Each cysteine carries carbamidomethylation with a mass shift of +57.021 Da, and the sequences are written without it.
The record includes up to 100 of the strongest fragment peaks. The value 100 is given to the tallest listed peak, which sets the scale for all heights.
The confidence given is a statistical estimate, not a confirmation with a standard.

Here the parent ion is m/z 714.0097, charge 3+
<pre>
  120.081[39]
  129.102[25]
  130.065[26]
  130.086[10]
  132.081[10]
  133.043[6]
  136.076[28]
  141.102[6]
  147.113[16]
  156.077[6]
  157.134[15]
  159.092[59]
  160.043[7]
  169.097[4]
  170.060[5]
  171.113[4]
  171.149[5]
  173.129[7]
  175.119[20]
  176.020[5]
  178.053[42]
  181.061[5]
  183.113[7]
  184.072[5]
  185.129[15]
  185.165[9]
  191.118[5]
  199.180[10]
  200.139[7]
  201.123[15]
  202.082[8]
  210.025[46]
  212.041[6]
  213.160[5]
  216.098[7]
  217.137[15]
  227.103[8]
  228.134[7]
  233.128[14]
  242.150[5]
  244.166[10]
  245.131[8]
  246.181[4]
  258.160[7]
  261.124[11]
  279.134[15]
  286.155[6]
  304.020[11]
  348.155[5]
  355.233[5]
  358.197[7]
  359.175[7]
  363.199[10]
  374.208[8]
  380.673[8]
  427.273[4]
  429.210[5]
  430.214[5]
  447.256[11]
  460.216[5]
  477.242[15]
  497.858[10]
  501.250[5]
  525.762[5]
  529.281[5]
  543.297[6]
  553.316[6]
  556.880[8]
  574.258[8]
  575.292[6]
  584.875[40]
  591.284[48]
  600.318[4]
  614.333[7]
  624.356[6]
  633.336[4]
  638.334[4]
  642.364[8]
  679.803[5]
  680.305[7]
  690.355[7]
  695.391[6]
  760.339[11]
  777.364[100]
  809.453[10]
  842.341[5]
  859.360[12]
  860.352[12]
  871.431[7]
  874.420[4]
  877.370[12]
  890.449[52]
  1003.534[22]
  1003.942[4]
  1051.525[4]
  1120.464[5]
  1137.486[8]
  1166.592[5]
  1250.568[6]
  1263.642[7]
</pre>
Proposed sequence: MLNSNTESPYLIWNNSTR
Posterior probability: 0.99
Mods: none
Elemental formula: C92H142N26O31S
Calculated monoisotopic mass: 2139.0055 Da
Error: +0.8 ppm
Neutral mass: 2139.007 Da
Order taken from the database: M1-L2, S4-S8, S16-T17
Peak identities: Imm-Y (136.08) | Imm-W (159.09) | y(1) (175.12) | internal NS-H2O (184.07) | internal LN-CO (200.14) | internal NS (202.08) | internal NT (216.10) | a(2) (217.14) | internal LN (228.13) | internal PY-CO (233.13) | b(2) (245.13) | internal PY (261.12) | internal SPY (348.16) | b(3) (359.18) | y(3) (363.20) | internal PYL (374.21) | y(6)-NH3^2 (380.67) | internal LNSN (429.21) | y(4)-NH3 (460.22) | y(4) (477.24) | y(5)-NH3 (574.26) | y(9)-NH3^2 (575.29) | y(5) (591.28) | y(6)-NH3 (760.34) | y(6) (777.36) | b(8)-H2O (859.36) | b(8)-NH3 (860.35) | b(8) (877.37) | y(7) (890.45) | y(8) (1003.53) | b(10)-NH3 (1120.46) | b(10) (1137.49) | y(9) (1166.59) | b(11) (1250.57) | y(10) (1263.64)

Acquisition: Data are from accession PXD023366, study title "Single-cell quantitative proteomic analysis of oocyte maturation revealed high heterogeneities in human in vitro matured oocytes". The analysed material came from Homo sapiens. Single oocytes lysed in RapiGest, reduced with DTT, alkylated with iodoacetamide, digested with trypsin, desalted on StageTips; label-free LC-MS/MS on a Q Exactive HF. Conditions of this sample: material: oocyte (single cell); time: germinal vesicle stage; treatment: none (immature). Digestion was done with trypsin. Which instrument and fragmentation? Q Exactive HF and HCD.